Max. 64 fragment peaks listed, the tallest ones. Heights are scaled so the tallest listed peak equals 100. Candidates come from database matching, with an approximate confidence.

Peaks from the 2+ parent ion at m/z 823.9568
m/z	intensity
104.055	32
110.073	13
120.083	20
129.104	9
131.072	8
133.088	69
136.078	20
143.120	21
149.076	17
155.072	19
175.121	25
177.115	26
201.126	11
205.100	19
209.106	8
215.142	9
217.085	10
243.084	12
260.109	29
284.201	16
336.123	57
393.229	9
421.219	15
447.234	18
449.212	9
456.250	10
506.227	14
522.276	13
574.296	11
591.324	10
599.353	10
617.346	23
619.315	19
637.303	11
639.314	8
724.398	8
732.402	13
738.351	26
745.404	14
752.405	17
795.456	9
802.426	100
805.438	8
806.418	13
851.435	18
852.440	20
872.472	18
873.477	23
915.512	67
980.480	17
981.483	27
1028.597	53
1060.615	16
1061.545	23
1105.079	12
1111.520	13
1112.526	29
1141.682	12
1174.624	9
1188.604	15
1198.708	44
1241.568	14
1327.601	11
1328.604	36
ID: YGDIGLLLGQGIANSR 0.99
Elemental formula: C72H119N21O23; Bonds covered: 10 of 15; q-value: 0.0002; Protein's organism: Carnobacterium maltaromaticum; Measured neutral mass: 1645.899 Da
Assignments: imm(Y) 136.078; y1 175.121; int(IGL) 284.201; b3 336.123; y4 447.234; b4 449.212; b5 506.227; a6 591.324; y6 617.346; b6 619.315; b7 732.402; y7 745.404; y8 802.426; y9 915.512; y10 1028.597; y11 1141.682; y12 1198.708
Apparently also in the isolation window: FGISEMEITDEAFR, charge 2, m/z 822.90; its peaks: b2 205.100; y3 393.229; y4 522.276; y5 637.303; y6 738.351; y7 851.435; y8 980.480; y9 1111.520; y11 1327.601

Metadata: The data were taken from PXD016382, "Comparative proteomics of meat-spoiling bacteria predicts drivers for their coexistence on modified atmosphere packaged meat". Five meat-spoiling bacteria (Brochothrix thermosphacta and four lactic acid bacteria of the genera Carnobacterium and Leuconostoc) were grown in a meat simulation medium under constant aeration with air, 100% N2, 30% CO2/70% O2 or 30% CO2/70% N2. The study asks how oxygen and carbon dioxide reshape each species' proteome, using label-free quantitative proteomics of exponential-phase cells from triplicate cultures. The protease used was trypsin. Instrument used: Q Exactive HF-X. Fragmentation used: HCD.